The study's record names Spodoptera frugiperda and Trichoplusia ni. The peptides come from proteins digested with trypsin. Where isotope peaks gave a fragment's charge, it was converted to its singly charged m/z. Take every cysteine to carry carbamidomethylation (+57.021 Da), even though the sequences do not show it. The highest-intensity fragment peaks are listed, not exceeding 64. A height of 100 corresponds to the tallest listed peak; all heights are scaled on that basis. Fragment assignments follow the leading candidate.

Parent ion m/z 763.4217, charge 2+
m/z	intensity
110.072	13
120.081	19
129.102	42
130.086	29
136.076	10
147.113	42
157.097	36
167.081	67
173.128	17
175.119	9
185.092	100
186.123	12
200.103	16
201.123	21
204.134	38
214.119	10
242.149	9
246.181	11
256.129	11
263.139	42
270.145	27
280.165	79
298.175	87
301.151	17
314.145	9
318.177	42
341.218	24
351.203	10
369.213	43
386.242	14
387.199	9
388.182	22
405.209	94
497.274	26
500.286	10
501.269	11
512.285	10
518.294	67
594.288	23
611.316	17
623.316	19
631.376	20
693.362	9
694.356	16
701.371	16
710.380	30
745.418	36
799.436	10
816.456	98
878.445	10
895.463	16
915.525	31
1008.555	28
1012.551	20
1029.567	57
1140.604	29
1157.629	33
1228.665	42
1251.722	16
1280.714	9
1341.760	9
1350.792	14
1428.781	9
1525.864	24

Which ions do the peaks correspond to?
y1-H2O 129.102, y1-NH3 130.086, y1 147.113, a2 157.097, b2-H2O 167.081, internal-SL-CO 173.128, b2 185.092, y2-H2O 186.123, internal-AQ 200.103, internal-SL 201.123, y2 204.134, internal-NV 214.119, b3-H2O 280.165, b3 298.175, y3-NH3 301.151, internal-AQN 314.145, y3 318.177, a4 341.218, b4-H2O 351.203, b4 369.213, y4-H2O 387.199, y4-NH3 388.182, y4 405.209, b5 497.274, y5-H2O 500.286, y5-NH3 501.269, y5 518.294, b6-NH3 594.288, b6 611.316, y6 631.376, b7-NH3 693.362, b7 710.380, y7 745.418, y8-NH3 799.436, y8 816.456, b9-NH3 878.445, b9 895.463, y9 915.525, b10 1008.555, y10-NH3 1012.551, y10 1029.567, y11-NH3 1140.604, y11 1157.629, y12 1228.665, y13 1341.760, y14 1428.781

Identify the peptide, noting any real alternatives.
PSLAQNVANILSNGK, almost certain

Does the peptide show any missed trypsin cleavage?
No.

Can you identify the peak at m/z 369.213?
The identity of the m/z 369.213 peak is b4: the first 4 residues (PSLA), charge 1+.

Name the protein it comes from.
DNA topoisomerase (LOC118271172, A0A9R0D763, Spodoptera frugiperda), residues 11 to 25 (other genes whose proteins hold it: 1).

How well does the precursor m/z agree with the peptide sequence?
Error +1.9 ppm vs. calculated m/z 763.4203.